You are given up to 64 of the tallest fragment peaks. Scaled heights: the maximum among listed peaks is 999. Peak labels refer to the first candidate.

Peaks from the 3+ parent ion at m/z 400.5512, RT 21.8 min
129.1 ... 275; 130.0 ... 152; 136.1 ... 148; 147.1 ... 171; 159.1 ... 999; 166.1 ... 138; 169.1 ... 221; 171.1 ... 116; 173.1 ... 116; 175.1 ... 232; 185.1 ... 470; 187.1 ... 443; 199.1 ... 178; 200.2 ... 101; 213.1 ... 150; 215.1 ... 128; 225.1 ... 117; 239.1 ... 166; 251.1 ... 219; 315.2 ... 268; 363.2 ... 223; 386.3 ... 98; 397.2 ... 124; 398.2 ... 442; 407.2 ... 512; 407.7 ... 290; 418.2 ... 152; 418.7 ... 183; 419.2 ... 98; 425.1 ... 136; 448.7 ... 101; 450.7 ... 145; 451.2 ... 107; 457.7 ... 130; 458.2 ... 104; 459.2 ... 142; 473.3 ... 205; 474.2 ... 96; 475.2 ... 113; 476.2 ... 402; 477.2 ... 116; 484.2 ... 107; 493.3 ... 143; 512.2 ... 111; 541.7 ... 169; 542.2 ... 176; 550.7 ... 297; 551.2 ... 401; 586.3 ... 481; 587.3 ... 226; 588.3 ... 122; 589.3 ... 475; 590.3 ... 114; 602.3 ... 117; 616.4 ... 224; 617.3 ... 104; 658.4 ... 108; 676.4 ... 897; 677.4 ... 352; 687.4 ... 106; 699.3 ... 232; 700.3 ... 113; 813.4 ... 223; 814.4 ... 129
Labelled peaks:
mz,ion
175.1,y1 +R
363.2,y3 +TS
476.2,y4 +I
589.3,y5 +I
676.4,y6 +S
813.4,y7 +H
407.2,y7^2
457.7,y8^2 +T
493.3,y9^2 +A
551.2,y10^2 +D
215.1,b2 +VD
459.2,y4-NH3
187.1,a2
477.2,y4 13C
590.3,y5 13C
677.4,y6 13C
814.4,y7 13C
Sequence: VDATHSIITSR (prob. 99%)
Elemental formula: C50H86N16O18
Bond coverage: 9 of 10
Measured neutral mass: 1198.632 Da

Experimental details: The enzyme used for digestion was trypsin. The experiment used Orbitrap Fusion as its mass spectrometer. The fragment scans are low resolution (about ±0.5 m/z).